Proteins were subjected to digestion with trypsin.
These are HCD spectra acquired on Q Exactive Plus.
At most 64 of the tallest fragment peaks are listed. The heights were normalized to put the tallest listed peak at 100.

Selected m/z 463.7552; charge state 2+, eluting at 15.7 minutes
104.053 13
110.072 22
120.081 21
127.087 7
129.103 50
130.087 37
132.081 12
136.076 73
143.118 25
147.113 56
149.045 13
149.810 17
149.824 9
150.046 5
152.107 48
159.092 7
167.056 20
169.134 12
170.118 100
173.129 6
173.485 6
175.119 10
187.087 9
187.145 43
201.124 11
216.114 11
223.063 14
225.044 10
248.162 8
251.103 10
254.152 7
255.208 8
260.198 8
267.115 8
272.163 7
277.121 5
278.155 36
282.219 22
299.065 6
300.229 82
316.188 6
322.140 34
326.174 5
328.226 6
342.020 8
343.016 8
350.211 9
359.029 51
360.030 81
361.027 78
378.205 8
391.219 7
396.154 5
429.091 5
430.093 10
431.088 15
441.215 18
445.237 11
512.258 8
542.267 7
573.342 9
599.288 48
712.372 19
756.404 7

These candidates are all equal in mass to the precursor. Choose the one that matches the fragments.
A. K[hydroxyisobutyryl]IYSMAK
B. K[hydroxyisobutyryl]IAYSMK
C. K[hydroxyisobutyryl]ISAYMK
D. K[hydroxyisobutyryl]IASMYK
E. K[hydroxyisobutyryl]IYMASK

K[hydroxyisobutyryl]ISAYMK, listed as C. Matched b and y ions by option: 4 for A, 5 for B, 7 for C, 5 for D and 4 for E.

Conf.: high
Peak annotations:
104.05  immonium M
129.10  y1-H2O
130.09  y1-NH3
136.08  immonium Y
147.11  y1
187.15  a1
254.15  internal-ISA-H2O
272.16  internal-ISA
278.16  y2
300.23  a2
322.14  internal-SAY
328.23  b2
441.22  y3
512.26  y4
599.29  y5
712.37  y6